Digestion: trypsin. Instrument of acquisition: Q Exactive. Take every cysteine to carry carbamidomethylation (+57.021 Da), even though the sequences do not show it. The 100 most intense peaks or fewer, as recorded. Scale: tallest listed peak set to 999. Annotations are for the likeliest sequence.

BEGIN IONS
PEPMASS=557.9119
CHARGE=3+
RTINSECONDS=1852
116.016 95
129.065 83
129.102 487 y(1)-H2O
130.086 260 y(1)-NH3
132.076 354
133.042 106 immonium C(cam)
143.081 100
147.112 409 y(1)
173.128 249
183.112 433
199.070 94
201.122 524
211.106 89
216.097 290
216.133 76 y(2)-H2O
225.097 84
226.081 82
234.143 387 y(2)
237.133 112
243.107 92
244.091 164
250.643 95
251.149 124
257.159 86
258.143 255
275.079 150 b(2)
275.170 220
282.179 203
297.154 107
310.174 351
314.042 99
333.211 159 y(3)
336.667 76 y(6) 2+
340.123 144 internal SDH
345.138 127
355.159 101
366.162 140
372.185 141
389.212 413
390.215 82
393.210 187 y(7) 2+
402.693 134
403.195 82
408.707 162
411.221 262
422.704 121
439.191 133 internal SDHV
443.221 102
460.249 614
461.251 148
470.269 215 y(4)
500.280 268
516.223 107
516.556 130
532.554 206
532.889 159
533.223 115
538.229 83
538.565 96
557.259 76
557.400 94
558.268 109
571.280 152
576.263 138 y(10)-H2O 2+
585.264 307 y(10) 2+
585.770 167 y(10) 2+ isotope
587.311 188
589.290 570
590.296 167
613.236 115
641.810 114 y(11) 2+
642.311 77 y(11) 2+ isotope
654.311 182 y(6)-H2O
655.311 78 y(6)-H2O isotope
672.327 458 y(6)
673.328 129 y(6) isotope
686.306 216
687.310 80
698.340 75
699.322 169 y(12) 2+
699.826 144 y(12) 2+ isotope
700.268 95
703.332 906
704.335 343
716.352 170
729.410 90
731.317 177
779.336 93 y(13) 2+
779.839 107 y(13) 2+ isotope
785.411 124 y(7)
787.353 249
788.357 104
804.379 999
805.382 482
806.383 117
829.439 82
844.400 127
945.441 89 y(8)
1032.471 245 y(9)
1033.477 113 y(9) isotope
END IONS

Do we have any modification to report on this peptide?
No modifications to list.

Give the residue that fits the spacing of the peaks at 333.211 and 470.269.
Difference 137.058, in line with histidine (H) (residue mass 137.059).

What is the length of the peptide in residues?
14 amino acid residues.

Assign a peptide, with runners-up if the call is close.
1. NCDIHSCISDHVSK | 99%